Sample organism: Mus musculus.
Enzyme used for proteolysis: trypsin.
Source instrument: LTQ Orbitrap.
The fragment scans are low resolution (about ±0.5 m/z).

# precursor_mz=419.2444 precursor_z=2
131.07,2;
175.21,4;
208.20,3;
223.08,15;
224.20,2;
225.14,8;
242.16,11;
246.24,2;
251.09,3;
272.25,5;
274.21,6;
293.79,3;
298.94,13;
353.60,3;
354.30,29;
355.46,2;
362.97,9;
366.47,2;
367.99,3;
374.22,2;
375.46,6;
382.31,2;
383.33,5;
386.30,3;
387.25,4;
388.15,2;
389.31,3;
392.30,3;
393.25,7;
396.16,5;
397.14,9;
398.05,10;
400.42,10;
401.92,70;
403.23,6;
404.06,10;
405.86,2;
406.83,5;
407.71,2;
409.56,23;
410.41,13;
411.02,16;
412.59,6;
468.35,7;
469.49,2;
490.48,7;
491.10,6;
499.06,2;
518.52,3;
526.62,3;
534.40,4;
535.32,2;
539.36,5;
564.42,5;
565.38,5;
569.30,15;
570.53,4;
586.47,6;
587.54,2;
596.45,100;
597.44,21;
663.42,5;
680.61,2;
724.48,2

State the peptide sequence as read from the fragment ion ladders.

The precursor is at m/z 419.2444, its charge is 2+, and its neutral mass is 836.474 Da.

y ions: C-terminus first, starting mass water plus a proton (19.018):
y1 175.21: +156.19 = R
y2 274.21: +99.00 = V
y3 468.35: +194.14 = H(+57.02)
y4 539.36: +71.01 = A
y5 596.45: +57.09 = G
y6 724.48: +128.03 = K/Q
Intact peptide (MH+) less the final y ion: 113.00 = L/I

b ladder as read from the N-terminus, with a proton (1.007) as the base:
b2 242.16: +241.15 = a gap that may be K/Q + L/I (this step gives no order)
b(n) 564.42: +322.26 = unidentified residues
b(n) 663.42: +99.00 = V
Last b ion to MH+ minus water: 156.05 = R

The matched peptide is LQGAH[Carbamidomethyl]VR, calculated mass 836.462 Da. These steps cannot tell L from I or K from Q.

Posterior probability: 0.85
Marked peaks: 175.21 -> y1 | 225.14 -> b2-17 | 242.16 -> b2 | 274.21 -> y2 | 298.94 -> y5^2 or b3 | 362.97 -> y6^2 | 468.35 -> y3 | 469.49 -> y3 isotope | 539.36 -> y4 | 564.42 -> b5 | 596.45 -> y5 | 597.44 -> y5 isotope | 663.42 -> b6 | 724.48 -> y6